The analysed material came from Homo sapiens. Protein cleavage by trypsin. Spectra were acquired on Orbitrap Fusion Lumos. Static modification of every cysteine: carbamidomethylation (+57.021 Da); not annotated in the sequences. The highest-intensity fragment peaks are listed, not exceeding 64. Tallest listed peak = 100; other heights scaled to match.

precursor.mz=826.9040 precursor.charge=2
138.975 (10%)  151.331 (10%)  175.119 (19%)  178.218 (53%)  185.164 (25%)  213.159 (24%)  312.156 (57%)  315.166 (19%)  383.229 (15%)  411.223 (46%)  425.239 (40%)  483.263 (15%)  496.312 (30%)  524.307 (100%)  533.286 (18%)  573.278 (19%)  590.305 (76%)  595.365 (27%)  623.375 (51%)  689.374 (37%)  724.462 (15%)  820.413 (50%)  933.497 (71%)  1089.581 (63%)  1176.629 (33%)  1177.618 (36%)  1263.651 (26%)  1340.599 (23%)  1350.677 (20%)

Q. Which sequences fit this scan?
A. GTGSSSSGVLMVGPNFR
ID confidence: confident

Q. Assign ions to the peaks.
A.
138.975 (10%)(?)  151.331 (10%)(?)  175.119 (19%)(y1)  178.218 (53%)(?)  185.164 (25%)(internal VL-28)  213.159 (24%)(internal VL)  312.156 (57%)(?)  315.166 (19%)(?)  383.229 (15%)(?)  411.223 (46%)(?)  425.239 (40%)(?)  483.263 (15%)(?)  496.312 (30%)(?)  524.307 (100%)(?)  533.286 (18%)(y4)  573.278 (19%)(y5-17)  590.305 (76%)(y5)  595.365 (27%)(?)  623.375 (51%)(?)  689.374 (37%)(y6)  724.462 (15%)(?)  820.413 (50%)(y7)  933.497 (71%)(y8)  1089.581 (63%)(y10)  1176.629 (33%)(y11)  1177.618 (36%)(?)  1263.651 (26%)(y12)  1340.599 (23%)(?)  1350.677 (20%)(y13)